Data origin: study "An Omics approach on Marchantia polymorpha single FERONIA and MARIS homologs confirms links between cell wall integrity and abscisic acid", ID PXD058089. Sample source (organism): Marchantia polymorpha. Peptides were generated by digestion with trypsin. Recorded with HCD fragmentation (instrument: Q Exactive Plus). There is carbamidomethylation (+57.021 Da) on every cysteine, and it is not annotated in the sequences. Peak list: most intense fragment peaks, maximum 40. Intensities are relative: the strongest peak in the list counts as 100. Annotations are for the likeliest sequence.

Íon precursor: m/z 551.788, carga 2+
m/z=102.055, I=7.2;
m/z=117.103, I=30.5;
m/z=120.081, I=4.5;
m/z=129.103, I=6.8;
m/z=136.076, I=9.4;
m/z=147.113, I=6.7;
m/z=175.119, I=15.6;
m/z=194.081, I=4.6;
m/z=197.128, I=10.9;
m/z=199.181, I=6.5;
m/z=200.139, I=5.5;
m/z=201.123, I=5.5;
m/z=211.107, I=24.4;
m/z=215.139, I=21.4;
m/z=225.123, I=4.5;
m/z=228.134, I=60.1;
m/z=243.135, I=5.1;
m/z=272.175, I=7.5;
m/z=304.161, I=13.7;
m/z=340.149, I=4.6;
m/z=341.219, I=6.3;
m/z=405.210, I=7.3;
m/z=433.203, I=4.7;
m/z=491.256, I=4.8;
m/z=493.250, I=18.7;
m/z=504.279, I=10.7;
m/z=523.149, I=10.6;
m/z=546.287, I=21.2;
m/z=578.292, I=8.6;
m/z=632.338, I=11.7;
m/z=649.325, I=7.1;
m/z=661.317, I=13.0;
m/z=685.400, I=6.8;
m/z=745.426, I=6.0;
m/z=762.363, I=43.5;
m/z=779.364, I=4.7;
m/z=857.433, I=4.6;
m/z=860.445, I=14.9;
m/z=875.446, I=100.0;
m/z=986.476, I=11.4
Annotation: 175.119 is y_1+ | 304.161 is y_2+ | 433.203 is y_3+ | 546.287 is y_4+ | 661.317 is y_5+ | 762.363 is y_6+ | 875.446 is y_7+ | 228.134 is b_2+ | 341.219 is b_3+ | 857.433 is y_7-H2O+ | 986.476 is y_8-NH3+ | 493.250 is y_8-H2O++ | 211.107 is b_2-NH3+ | 200.139 is a_2+ | 197.128 is internal LT-H2O | 215.139 is internal LT | 225.123 is internal LE-H2O | 243.135 is internal LE | 102.055 is imm E
Peptide call: VQLTDLEER
Conf.: firm, 99%
Could also be: none
Chemical formula: C46H79N13O18
Theoretical neutral mass: 1101.5666 Da
Intensity explained: 69%
Backbone bonds with an ion: 7 of 8
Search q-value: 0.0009